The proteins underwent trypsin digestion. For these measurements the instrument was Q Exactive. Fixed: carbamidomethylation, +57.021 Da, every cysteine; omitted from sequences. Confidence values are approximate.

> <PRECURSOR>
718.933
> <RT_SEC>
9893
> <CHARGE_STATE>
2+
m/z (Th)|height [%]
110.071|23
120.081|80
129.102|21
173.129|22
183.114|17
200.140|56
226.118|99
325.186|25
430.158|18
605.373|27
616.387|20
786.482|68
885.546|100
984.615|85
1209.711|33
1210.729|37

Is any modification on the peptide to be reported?
The answer is no.

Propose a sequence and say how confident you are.
NLPQVVGIQSLLR, firm

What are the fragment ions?
616.387 is y5, 786.482 is y7 +GI, 885.546 is y8 +V, 984.615 is y9 +V, 1209.711 is y11 +PQ, 605.373 is y11^2, 325.186 is b3 +NLP, 200.140 is a2, 226.118 is internal PQ

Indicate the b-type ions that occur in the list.
b3.

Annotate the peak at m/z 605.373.
Peak m/z 605.373 -> y11^2: the last 11 residues (PQVVGIQSLLR), charge 2+.